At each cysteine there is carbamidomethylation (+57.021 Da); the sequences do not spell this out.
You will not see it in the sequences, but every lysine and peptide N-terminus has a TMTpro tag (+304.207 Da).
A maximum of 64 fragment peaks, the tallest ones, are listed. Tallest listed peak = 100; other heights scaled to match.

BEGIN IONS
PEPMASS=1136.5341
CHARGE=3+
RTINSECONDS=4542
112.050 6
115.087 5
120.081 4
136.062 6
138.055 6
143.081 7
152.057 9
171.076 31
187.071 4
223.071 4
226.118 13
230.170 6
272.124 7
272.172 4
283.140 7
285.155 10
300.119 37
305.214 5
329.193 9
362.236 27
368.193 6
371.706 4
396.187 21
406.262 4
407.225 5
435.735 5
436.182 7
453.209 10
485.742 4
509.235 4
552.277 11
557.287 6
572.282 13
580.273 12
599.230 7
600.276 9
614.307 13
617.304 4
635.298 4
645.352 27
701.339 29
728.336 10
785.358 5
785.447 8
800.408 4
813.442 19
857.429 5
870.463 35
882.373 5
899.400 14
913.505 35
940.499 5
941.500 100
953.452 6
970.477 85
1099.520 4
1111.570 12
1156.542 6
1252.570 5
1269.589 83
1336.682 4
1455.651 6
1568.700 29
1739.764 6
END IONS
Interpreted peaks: 272.172 y2 +PR | 329.193 y3 +G | 557.287 y5 +PM | 614.307 y6 +G | 701.339 y7 +S | 800.408 y8 +V | 857.429 y9 +G | 970.477 y10 +P(+15.99) | 485.742 y10 2+ | 1099.520 y11 +E | 1156.542 y12 +G | 1269.589 y13 +P(+15.99) | 635.298 y13 2+ | 1455.651 y15 +GE | 728.336 y15 2+ | 1568.700 y16 +P(+15.99) | 1739.764 y18 +GN | 362.236 b1 +G | 645.352 b4 +P(+15.99)P(+15.99)G | 813.442 b6 +PA | 870.463 b7 +G | 941.500 b8 +A | 1111.570 b10 +P(+15.99)G | 1336.682 b12 +PQ | 953.452 y10-NH3 | 1252.570 y13-NH3 | 785.447 a6 | 913.505 a8 | 143.081 internal-P(+15.99)G-CO | 171.076 internal-P(+15.99)G | 187.071 internal-GE | 226.118 internal-PQ | 283.140 internal-GPQ | 300.119 internal-P(+15.99)GE | 396.187 internal-P(+15.99)GPQ | 453.209 internal-P(+15.99)GPQG | 509.235 internal-P(+15.99)P(+15.99)GPAG | 599.230 internal-P(+15.99)GEP(+15.99)GE | 600.276 internal-P(+15.99)GPQGF | 120.081 immonium F | 305.214 intact tag
Proposed peptide: GP(+15.99)P(+15.99)GPAGAP(+15.99)GPQGFQGNP(+15.99)GEP(+15.99)GEP(+15.99)GVSGPMGPR
Confidence: likely, 70%
Close rivals: none found
Precursor neutral mass: 3406.580 Da

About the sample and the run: The sample derives from Homo sapiens. Protease used: trypsin. Precursors were fragmented using HCD; instrument: Orbitrap Exploris 480.